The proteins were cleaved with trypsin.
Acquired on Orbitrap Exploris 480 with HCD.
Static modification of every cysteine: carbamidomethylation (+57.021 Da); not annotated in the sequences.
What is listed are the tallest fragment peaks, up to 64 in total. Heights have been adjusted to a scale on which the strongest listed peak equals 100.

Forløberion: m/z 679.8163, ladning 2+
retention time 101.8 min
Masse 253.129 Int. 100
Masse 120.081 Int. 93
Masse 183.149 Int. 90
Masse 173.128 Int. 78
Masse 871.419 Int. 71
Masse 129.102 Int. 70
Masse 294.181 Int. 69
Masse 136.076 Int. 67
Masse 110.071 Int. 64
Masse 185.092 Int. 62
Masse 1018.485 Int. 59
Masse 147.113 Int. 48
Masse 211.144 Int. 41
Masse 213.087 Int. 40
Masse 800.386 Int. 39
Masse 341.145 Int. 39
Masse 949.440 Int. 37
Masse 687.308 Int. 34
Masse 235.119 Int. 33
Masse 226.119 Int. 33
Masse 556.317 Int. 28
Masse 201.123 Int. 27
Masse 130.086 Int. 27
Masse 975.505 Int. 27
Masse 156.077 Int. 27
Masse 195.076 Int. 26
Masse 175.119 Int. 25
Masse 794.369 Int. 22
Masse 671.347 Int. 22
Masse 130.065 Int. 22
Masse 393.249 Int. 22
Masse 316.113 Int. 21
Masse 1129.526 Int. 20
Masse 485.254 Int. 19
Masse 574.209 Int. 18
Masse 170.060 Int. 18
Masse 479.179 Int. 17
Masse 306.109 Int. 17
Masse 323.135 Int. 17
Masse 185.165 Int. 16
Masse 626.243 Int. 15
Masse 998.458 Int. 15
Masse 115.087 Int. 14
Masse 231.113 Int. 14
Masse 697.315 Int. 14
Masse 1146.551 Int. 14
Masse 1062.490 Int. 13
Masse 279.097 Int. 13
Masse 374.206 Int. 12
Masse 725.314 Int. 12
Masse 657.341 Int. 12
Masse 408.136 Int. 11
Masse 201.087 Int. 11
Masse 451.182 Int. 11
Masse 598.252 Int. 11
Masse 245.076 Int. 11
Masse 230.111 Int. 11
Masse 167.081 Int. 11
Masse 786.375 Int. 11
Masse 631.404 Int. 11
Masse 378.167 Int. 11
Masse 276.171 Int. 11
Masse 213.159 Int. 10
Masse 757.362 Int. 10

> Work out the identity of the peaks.
y1 (147.113), y2 (294.181), y3 (393.249), y4 (556.317), y6 (800.386), y7 (871.419), y8 (1018.485), y9 (1146.551), b2 (213.087), b3 (341.145), y1-H2O (129.102), y1-NH3 (130.086), y2-H2O (276.171), y9-NH3 (1129.526), b2-H2O (195.076), b3-H2O (323.135), a2 (185.092), internal AE (201.087), internal PQ (226.119), internal ED (245.076), internal DY (279.097), internal AED (316.113), internal DYV (378.167), internal AEDY (479.179), F immonium (120.081), Y immonium (136.076)

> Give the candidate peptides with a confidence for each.
DPQFAEDYVFK, probability 0.99

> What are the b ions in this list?
b2 and b3.